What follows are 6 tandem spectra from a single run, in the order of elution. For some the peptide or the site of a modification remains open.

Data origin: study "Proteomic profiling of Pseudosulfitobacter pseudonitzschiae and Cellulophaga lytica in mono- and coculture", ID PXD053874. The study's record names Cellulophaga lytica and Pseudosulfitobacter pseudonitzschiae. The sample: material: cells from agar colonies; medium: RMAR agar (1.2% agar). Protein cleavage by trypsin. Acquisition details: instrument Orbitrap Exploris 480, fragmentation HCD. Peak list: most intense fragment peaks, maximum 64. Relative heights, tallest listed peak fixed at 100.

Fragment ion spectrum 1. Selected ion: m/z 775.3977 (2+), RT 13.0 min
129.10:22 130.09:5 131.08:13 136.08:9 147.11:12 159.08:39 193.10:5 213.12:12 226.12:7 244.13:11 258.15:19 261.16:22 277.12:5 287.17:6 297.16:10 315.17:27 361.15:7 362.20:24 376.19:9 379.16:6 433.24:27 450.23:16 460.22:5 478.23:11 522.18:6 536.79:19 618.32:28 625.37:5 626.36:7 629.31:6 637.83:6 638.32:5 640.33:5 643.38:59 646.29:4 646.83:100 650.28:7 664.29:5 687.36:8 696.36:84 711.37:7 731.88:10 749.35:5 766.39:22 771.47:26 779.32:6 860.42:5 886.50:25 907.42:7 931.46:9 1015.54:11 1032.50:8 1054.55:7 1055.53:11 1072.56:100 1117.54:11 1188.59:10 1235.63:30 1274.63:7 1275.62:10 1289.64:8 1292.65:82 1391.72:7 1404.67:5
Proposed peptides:
- SAVGYGEDKPIATNK (prob. 0.99)
Precursor error: +1.6 ppm; Explained intensity: 89%; Protein: OmpA/MotB domain protein (Celly_1243, F0RGP2); Measured neutral mass: 1548.781 Da; Cleavage: one end was not made by the enzyme; Residues the ladder does not order: P10-I11
Explained peaks: 147.11 = y1 | 261.16 = y2 | 362.20 = y3 | 433.24 = y4 | 643.38 = y6 | 771.47 = y7 | 886.50 = y8 | 1015.54 = y9 | 1072.56 = y10 | 536.79 = y10(2+) | 1235.63 = y11 | 618.32 = y11(2+) | 1292.65 = y12 | 646.83 = y12(2+) | 1391.72 = y13 | 696.36 = y13(2+) | 731.88 = y14(2+) | 159.08 = b2 | 258.15 = b3 | 315.17 = b4 | 478.23 = b5 | 664.29 = b7 | 779.32 = b8 | 907.42 = b9 | 1188.59 = b12 | 1289.64 = b13 | 129.10 = y1-18 | 130.09 = y1-17 | 244.13 = y2-17 | 625.37 = y6-18 | 626.36 = y6-17 | 1054.55 = y10-18 | 1055.53 = y10-17 | 1274.63 = y12-18 | 1275.62 = y12-17 | 637.83 = y12-18(2+) | 638.32 = y12-17(2+) | 687.36 = y13-18(2+) | 297.16 = b4-18 | 460.22 = b5-18 | 646.29 = b7-18 | 131.08 = a2 | 287.17 = a4 | 450.23 = a5 | 766.39 = p-18(2+) | 136.08 = imm(Y)

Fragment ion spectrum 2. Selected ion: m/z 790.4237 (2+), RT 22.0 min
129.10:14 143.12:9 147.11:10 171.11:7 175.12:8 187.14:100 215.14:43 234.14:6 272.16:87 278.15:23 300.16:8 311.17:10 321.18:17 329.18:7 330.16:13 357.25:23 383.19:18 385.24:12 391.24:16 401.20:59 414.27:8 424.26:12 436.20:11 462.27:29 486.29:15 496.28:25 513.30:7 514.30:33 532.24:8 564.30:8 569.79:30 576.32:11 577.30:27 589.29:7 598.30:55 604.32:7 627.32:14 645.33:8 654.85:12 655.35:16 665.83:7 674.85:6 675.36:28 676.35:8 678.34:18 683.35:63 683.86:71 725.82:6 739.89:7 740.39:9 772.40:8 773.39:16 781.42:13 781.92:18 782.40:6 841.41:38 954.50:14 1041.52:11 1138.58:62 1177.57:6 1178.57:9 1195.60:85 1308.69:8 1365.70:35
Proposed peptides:
- TIGLGPSIYNKDSSK (prob. 0.99)
Precursor error: +4.8 ppm; Explained intensity: 69%; Protein: DUF2853 domain-containing protein (Celly_2687, F0RAE1); Measured neutral mass: 1578.833 Da; Cleavage: one end was not made by the enzyme; Residues the ladder does not order: none
Explained peaks: 147.11 = y1 | 234.14 = y2 | 321.18 = y3 | 436.20 = y4 | 564.30 = y5 | 678.34 = y6 | 841.41 = y7 | 954.50 = y8 | 1041.52 = y9 | 1138.58 = y10 | 569.79 = y10(2+) | 1195.60 = y11 | 598.30 = y11(2+) | 1308.69 = y12 | 654.85 = y12(2+) | 1365.70 = y13 | 683.35 = y13(2+) | 739.89 = y14(2+) | 215.14 = b2 | 272.16 = b3 | 385.24 = b4 | 129.10 = y1-18 | 1177.57 = y11-18 | 1178.57 = y11-17 | 589.29 = y11-18(2+) | 674.85 = y13-17(2+) | 424.26 = b5-18 | 187.14 = a2 | 357.25 = a4 | 781.42 = p-18(2+) | 781.92 = p-17(2+) | 143.12 = internal IG-28 | 171.11 = internal IG | 655.35 = y12(2+) 13C | 683.86 = y13(2+) 13C | 740.39 = y14(2+) 13C

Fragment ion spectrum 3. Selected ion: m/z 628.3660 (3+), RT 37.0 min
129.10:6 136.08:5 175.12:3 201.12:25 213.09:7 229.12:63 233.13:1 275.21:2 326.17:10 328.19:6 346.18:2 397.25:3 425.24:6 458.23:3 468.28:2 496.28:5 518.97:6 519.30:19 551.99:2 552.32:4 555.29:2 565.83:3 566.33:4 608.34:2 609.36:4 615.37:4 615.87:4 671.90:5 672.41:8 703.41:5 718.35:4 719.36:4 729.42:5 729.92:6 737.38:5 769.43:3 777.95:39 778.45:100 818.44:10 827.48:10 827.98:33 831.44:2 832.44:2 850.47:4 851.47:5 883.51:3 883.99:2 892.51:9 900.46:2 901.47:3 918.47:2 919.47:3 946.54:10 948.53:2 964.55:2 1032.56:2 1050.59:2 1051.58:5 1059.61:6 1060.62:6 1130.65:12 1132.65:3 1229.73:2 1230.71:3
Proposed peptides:
- VEVPDLVALKDALSKER picked at isotope +1 (prob. 0.90)
Explained intensity: 81%; Protein: Cys/Met metabolism pyridoxal-phosphate-dependent protein (Celly_3067, F0RDE2); Measured neutral mass: 1882.076 Da (M+1 peak); Residues the ladder does not order: V1-E2, A12-E16
Explained peaks: 175.12 = y1 | 703.41 = y6 | 818.44 = y7 | 946.54 = y8 | 1059.61 = y9 | 1130.65 = y10 | 565.83 = y10(2+) | 1229.73 = y11 | 615.37 = y11(2+) | 671.90 = y12(2+) | 729.42 = y13(2+) | 777.95 = y14(2+) | 518.97 = y14(3+) | 827.48 = y15(2+) | 551.99 = y15(3+) | 229.12 = b2 | 328.19 = b3 | 425.24 = b4 | 769.43 = y14-17(2+) | 201.12 = a2 | 213.09 = internal PD | 326.17 = internal EVP | 496.28 = internal PDLVA | 519.30 = y14(3+) 13C | 552.32 = y15(3+) 13C | 566.33 = y10(2+) 13C | 615.87 = y11(2+) 13C | 672.41 = y12(2+) 13C | 729.92 = y13(2+) 13C | 778.45 = y14(2+) 13C | 827.98 = y15(2+) 13C | 1060.62 = y9 13C

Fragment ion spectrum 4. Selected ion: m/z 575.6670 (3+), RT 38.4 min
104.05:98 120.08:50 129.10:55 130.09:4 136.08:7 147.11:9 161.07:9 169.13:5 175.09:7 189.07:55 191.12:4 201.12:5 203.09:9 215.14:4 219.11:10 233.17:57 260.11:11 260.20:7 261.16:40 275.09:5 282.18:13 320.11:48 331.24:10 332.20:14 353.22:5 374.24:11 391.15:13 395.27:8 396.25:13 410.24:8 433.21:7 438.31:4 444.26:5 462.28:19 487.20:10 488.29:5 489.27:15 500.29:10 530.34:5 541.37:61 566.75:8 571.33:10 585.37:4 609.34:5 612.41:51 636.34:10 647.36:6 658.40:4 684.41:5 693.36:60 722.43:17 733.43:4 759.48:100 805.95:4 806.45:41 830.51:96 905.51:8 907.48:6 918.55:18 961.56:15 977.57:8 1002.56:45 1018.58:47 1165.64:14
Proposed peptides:
- LFAVKYPVIGFDINK picked at isotope +1 (prob. 0.99)
Explained intensity: 39%; Protein: Nucleotide sugar dehydrogenase (Celly_2638, F0R9W0); Measured neutral mass: 1723.979 Da (M+1 peak); Residues the ladder does not order: I13-N14
Explained peaks: 147.11 = y1 | 374.24 = y3 | 489.27 = y4 | 636.34 = y5 | 693.36 = y6 | 806.45 = y7 | 905.51 = y8 | 1002.56 = y9 | 1165.64 = y10 | 647.36 = y11(2+) | 805.95 = y14(2+) | 261.16 = b2 | 332.20 = b3 | 722.43 = b6 | 410.24 = b7(2+) | 918.55 = b8 | 129.10 = y1-18 | 130.09 = y1-17 | 444.26 = y8-18(2+) | 233.17 = a2 | 433.21 = internal IGFD | 488.29 = internal VKYP | 120.08 = imm(F) | 136.08 = imm(Y)

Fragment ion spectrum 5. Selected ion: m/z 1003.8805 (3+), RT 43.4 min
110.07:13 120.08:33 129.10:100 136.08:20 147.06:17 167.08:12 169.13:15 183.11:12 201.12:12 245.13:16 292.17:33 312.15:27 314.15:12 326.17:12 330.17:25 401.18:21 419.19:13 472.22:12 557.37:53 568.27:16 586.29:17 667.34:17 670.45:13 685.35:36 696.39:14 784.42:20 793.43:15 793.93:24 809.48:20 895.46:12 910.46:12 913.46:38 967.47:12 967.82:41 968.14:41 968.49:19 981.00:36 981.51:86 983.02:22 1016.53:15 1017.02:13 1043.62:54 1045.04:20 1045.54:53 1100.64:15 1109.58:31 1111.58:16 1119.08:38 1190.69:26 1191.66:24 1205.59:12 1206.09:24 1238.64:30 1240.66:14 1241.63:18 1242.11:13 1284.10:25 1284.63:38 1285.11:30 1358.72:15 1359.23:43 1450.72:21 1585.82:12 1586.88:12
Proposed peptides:
- YKPDLIKEIPNVDEYFGTSQLPSLLK picked at isotope +2 (prob. 0.60)
- other (prob. 0.40)
Measured neutral mass: 3008.620 Da (M+2 peak)
Explained peaks: 557.37 = y5 | 670.45 = y6 | 1043.62 = y10 | 1190.69 = y11 | 1358.72 = y24(2+) | 292.17 = b2 | 1100.64 = b9 | 983.02 = b16(2+) | 129.10 = y1-18 | 120.08 = imm(F) | 136.08 = imm(Y) | 1359.23 = y24(2+) 13C

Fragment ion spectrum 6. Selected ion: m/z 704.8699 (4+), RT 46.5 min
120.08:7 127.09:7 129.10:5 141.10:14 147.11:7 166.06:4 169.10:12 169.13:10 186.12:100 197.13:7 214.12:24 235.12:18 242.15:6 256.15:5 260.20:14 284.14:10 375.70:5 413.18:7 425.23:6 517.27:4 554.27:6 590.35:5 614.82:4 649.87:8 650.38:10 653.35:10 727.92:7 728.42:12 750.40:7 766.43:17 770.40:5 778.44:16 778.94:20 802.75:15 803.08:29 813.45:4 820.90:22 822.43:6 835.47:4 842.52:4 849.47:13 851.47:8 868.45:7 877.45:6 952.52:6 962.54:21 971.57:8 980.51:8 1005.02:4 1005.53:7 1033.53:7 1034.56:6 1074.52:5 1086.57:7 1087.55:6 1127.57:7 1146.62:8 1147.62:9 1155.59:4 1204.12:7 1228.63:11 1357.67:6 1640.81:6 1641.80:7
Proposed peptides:
- NVPVPHYGVVLPWETFENFSKDLK picked at isotope +1 (prob. 0.99)
Explained intensity: 58%; Protein: Glyoxalase/bleomycin resistance protein/dioxygenase (Celly_2196, F0RF42); Measured neutral mass: 2815.450 Da (M+1 peak); Residues the ladder does not order: N1-V2, P3-V4, G8-V10, P12-W13, N18-F19, S20-D22
Explained peaks: 147.11 = y1 | 260.20 = y2 | 590.35 = y5 | 851.47 = y7 | 980.51 = y8 | 1127.57 = y9 | 1228.63 = y10 | 614.82 = y10(2+) | 1357.67 = y11 | 1640.81 = y13 | 820.90 = y13(2+) | 877.45 = y14(2+) | 1005.02 = y17(2+) | 1086.57 = y18(2+) | 770.40 = y19(3+) | 802.75 = y20(3+) | 214.12 = b2 | 129.10 = y1-18 | 868.45 = y14-18(2+) | 186.12 = a2 | 169.13 = internal VP-28 | 197.13 = internal VP | 235.12 = internal PH | 256.15 = internal PW-28 | 284.14 = internal PW | 413.18 = internal PWE | 554.27 = internal PHYGV | 653.35 = internal PHYGVV | 120.08 = imm(F) | 803.08 = y20(3+) 13C | 1641.80 = y13 13C